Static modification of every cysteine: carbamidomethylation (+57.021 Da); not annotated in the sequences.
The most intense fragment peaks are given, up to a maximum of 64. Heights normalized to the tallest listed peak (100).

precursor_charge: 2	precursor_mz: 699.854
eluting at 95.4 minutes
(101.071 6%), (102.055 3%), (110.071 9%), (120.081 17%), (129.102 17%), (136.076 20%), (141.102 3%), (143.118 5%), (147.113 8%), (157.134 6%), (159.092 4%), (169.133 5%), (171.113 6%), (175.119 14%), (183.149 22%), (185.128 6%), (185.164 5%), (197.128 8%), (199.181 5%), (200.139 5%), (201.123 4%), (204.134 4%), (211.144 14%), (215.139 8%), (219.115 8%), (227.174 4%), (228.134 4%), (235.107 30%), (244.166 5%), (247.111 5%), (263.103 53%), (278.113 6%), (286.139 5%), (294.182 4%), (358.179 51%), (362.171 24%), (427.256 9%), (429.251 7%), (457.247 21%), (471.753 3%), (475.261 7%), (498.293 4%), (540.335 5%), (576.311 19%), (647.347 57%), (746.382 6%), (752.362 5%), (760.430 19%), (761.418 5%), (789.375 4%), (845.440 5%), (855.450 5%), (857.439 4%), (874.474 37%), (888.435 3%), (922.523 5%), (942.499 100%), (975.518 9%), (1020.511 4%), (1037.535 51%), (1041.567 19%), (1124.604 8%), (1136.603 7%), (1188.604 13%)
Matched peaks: 175.119 -> y1 +R; 475.261 -> y5; 576.311 -> y6 +T; 647.347 -> y7 +A; 760.430 -> y8 +I; 874.474 -> y9 +N; 1037.535 -> y10 +Y; 1136.603 -> y11 +V; 263.103 -> b2 +DF; 362.171 -> b3 +V; 752.362 -> b6 +YNI; 457.247 -> y5-H2O; 857.439 -> y9-NH3; 1020.511 -> y10-NH3; 235.107 -> a2; 157.134 -> internal IA-CO; 185.128 -> internal IA; 200.139 -> internal NI-CO; 228.134 -> internal NI; 278.113 -> internal YN; 120.081 -> imm F; 136.076 -> imm Y
Putative peptide: DFVYNIATSAAAR
Certainty: very strong
Matched intensity: 49%
Precursor neutral mass: 1397.693 Da

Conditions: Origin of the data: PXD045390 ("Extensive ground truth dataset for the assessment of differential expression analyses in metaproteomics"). Digestion protease: trypsin. Recorded with HCD fragmentation (instrument: Orbitrap Exploris 480).